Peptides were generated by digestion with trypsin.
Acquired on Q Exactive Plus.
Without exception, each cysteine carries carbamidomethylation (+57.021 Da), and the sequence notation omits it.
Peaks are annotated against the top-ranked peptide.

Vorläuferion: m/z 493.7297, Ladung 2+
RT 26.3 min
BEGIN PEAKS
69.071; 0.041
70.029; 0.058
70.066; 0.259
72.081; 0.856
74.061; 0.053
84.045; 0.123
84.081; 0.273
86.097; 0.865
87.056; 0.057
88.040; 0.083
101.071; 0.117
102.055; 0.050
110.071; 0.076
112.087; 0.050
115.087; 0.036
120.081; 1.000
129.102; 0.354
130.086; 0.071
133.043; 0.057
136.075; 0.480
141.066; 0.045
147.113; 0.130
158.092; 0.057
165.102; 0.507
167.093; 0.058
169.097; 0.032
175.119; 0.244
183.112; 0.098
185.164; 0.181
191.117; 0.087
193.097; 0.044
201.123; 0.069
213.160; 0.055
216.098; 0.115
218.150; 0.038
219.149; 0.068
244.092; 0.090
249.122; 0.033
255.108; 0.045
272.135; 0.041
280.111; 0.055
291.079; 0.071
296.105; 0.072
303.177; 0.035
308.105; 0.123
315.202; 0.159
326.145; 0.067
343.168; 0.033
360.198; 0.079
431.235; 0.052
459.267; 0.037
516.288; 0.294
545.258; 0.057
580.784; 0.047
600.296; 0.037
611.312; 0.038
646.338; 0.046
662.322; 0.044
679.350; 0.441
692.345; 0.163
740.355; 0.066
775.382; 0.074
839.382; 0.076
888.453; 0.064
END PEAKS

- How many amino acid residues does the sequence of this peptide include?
  It contains 8 residues.

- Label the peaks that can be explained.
    72.081 immonium V
  87.056 immonium N
  112.087 immonium R-NH3
  120.081 immonium F
  133.043 immonium C(cam)
  136.075 immonium Y
  158.092 y1-NH3
  175.119 y1
  272.135 y2-NH3
  280.111 a2
  308.105 b2
  343.168 y3-NH3
  360.198 y3
  459.267 y4
  516.288 y5
  662.322 y6-NH3
  679.350 y6
  839.382 y7

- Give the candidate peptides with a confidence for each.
  FCYGVANR (0.99)

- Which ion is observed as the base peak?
  m/z 120.081 is identified as immonium F, representing the immonium ion of phenylalanine.